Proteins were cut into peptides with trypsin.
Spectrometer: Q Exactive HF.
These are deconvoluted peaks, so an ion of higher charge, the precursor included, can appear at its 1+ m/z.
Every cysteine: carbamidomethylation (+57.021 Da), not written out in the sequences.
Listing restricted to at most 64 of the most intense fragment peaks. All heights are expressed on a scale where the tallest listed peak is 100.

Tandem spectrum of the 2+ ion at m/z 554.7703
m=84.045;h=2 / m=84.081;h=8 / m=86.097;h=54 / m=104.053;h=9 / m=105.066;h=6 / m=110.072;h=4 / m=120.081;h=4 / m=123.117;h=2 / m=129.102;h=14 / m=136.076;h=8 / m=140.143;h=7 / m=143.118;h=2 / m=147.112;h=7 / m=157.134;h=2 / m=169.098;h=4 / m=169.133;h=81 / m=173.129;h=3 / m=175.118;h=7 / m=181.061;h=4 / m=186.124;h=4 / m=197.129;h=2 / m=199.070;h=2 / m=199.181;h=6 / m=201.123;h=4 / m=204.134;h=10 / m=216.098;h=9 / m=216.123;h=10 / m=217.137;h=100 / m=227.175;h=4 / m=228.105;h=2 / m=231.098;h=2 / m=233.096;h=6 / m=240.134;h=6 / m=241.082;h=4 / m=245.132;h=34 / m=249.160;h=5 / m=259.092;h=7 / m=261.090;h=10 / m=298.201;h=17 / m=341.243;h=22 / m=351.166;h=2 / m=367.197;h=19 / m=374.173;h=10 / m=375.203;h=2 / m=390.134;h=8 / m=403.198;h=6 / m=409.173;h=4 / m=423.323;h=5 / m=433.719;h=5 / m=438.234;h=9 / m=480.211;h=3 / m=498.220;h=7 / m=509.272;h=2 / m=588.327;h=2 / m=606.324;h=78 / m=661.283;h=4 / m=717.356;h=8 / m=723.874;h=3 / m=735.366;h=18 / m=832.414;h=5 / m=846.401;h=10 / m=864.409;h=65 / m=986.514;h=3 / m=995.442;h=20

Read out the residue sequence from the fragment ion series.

A precursor at m/z 554.7703 with charge 2+ means a neutral mass of 1107.526 Da.

In the y series, reading runs from the C-terminus and begins at water plus a proton (19.018):
y1 147.112: +128.094 = K
y2 204.134: +57.022 = G
y3 367.197: +163.063 = Y
y4 438.234: +71.037 = A
y5 509.272: +71.038 = A
y6 606.324: +97.052 = P
y7 735.366: +129.042 = E
y8 864.409: +129.043 = E
y9 995.442: +131.033 = M
Step from the final y ion to the whole peptide (MH+): 113.09 = L/I

From a start of one proton (1.007), the b ions read from the N-terminal end:
b2 245.132: +244.125 = possibly F + P, or L/I + M
b3 374.173: +129.041 = E

Matched to LMEEPAAYGK, 1107.527 Da calc. These steps cannot tell L from I.

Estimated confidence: 99%
Fragment matches:
  147.11 y1
  204.13 y2
  367.20 y3
  438.23 y4
  509.27 y5
  606.32 y6
  735.37 y7
  864.41 y8
  995.44 y9
  245.13 b2
  374.17 b3
  129.10 y1-H2O
  186.12 y2-H2O
  717.36 y7-H2O
  846.40 y8-H2O
  217.14 a2
  169.10 int(PA)
  231.10 int(EE-CO)
  233.10 int(ME-CO)
  240.13 int(PAA)
  241.08 int(EE-H2O)
  259.09 int(EE)
  261.09 int(ME)
  390.13 int(MEE)
  403.20 int(PAAY)
  84.05 imm E-H2O
  84.08 imm K-NH3
  86.10 imm L/I
  104.05 imm M
  136.08 imm Y